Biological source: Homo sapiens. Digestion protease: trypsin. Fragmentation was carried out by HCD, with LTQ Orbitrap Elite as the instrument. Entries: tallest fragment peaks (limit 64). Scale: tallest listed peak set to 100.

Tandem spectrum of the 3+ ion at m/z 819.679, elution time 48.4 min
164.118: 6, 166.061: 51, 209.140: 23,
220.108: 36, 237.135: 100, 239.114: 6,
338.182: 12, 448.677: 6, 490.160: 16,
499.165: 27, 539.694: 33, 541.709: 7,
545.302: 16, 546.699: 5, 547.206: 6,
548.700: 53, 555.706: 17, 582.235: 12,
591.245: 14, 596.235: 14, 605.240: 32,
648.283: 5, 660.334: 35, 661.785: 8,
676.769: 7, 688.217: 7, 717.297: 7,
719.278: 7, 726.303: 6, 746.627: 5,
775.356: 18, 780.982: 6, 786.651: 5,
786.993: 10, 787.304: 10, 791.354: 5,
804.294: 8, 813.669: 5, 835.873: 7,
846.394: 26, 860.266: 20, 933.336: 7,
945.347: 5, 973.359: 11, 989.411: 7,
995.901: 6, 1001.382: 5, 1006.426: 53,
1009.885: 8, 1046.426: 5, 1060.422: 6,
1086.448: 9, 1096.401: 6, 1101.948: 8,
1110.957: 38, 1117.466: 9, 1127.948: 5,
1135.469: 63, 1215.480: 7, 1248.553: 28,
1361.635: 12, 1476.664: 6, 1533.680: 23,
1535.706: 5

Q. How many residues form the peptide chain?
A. Peptide length = 21 residues.

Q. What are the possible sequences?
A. VHTEC(+57.02)C(+57.02)HGDLLEC(+57.02)ADDRADLA [99%]

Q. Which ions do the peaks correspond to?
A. a2 at 209.140, b2 at 237.135, HT internal at 239.114, b3 at 338.182, b9-H2O++ at 539.694, y5 at 545.302, b9++ at 548.700, b10-H2O++ at 596.235, b10++ at 605.240, y6 at 660.334, b11++ at 661.785, b12-H2O++ at 717.297, b12++ at 726.303, y7 at 775.356, y20+++ at 786.651, parent-H2O+++ at 813.669, y15++ at 835.873, y8 at 846.394, y17++ at 995.901, y9 at 1006.426, y18++ at 1060.422, b9 at 1096.401, y19-H2O++ at 1101.948, y19++ at 1110.957, y10-H2O at 1117.466, b19++ at 1127.948, y10 at 1135.469, y11 at 1248.553, y12 at 1361.635, y13 at 1476.664, y14 at 1533.680